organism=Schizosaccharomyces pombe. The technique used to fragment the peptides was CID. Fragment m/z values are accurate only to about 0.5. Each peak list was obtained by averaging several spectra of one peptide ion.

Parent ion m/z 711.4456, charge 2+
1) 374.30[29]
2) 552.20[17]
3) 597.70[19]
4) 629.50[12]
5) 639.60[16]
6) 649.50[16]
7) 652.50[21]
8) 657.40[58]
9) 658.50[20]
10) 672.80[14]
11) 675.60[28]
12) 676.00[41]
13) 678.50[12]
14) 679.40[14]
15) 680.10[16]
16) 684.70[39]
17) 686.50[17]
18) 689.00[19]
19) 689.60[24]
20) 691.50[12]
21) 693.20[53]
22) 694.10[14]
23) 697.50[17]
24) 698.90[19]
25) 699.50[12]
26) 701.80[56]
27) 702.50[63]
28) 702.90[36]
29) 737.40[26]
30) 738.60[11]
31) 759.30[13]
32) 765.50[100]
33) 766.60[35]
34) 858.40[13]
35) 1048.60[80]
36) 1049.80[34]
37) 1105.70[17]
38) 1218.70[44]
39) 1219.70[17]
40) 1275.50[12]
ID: RIVLGLIPADGIGK
P(correct): 0.90
Modifications: none
Molecular formula: C65H116N18O17
Intensity explained: 43%
Bond coverage: 5 of 13
Protein match: Homoisocitrate dehydrogenase (lys12, O14104)
Order taken from the database: R1-L6, P8-D10, G13-K14
Fragment annotation:
1) 374.30[29] [y4]
2) 552.20[17] [none]
3) 597.70[19] [none]
4) 629.50[12] [none]
5) 639.60[16] [none]
6) 649.50[16] [none]
7) 652.50[21] [b6]
8) 657.40[58] [y7]
9) 658.50[20] [y7 13C]
10) 672.80[14] [none]
11) 675.60[28] [none]
12) 676.00[41] [none]
13) 678.50[12] [none]
14) 679.40[14] [none]
15) 680.10[16] [none]
16) 684.70[39] [none]
17) 686.50[17] [none]
18) 689.00[19] [none]
19) 689.60[24] [none]
20) 691.50[12] [none]
21) 693.20[53] [none]
22) 694.10[14] [none]
23) 697.50[17] [none]
24) 698.90[19] [none]
25) 699.50[12] [none]
26) 701.80[56] [none]
27) 702.50[63] [prec-H2O^2]
28) 702.90[36] [none]
29) 737.40[26] [none]
30) 738.60[11] [none]
31) 759.30[13] [none]
32) 765.50[100] [b7]
33) 766.60[35] [b7 13C]
34) 858.40[13] [none]
35) 1048.60[80] [b10]
36) 1049.80[34] [none]
37) 1105.70[17] [b11]
38) 1218.70[44] [b12]
39) 1219.70[17] [b12 13C]
40) 1275.50[12] [none]